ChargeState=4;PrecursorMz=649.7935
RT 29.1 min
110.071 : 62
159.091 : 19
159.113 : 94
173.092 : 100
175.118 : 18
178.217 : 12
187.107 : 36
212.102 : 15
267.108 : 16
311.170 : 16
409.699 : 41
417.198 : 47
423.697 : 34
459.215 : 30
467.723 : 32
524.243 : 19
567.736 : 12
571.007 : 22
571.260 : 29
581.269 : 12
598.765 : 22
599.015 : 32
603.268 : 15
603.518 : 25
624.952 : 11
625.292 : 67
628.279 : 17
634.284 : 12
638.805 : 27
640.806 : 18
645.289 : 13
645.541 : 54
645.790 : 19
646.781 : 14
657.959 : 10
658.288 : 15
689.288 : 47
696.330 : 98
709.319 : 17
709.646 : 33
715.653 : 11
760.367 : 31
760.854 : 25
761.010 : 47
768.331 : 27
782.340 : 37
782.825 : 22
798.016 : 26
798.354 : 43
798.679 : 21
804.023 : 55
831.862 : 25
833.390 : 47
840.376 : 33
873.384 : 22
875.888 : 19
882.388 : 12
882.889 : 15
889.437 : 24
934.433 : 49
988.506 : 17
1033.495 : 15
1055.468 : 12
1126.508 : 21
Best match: SVEHQQHAC[Carbamidomethyl]GWGWVTHATYGER - near certain, 99%
Formula: C113H158N36O34S
Monoisotopic mass: 2595.1462 Da
Mass error: -0.5 ppm
Cleavages seen: 17 of 21
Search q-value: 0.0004
Precursor neutral mass: 2595.145 Da
Annotation: [(175.12, "y1"), (524.24, "y4"), (625.29, "y5"), (696.33, "y6"), (833.39, "y7"), (417.20, "y7²⁺"), (934.43, "y8"), (467.72, "y8²⁺"), (1033.50, "y9"), (638.81, "y11²⁺"), (760.37, "y13²⁺"), (840.38, "y14²⁺"), (875.89, "y15²⁺"), (761.01, "y19³⁺"), (571.01, "y19⁴⁺"), (804.02, "y20³⁺"), (603.27, "y20⁴⁺"), (187.11, "b2"), (581.27, "b5"), (709.32, "b6"), (423.70, "b7²⁺"), (459.22, "b8²⁺"), (567.74, "b10²⁺"), (689.29, "b12²⁺"), (782.34, "b13²⁺"), (831.86, "b14²⁺"), (882.39, "b15²⁺"), (634.28, "b16³⁺"), (657.96, "b17³⁺"), (873.38, "b15-H2O²⁺"), (159.11, "a2"), (645.29, "precursor-H2O⁴⁺"), (645.54, "precursor-NH3⁴⁺"), (173.09, "int. AT"), (267.11, "int. EH"), (110.07, "imm H"), (159.09, "imm W"), (571.26, "y19⁴⁺+i"), (603.52, "y20⁴⁺+i"), (645.79, "precursor-NH3⁴⁺+i"), (658.29, "b17³⁺+i"), (882.89, "b15²⁺+i")]

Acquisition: The sample: run type: standard; material: synthetic tryptic peptide pool. Instrument = Orbitrap Fusion ETD; fragmentation = HCD. The peptides are synthetic standards.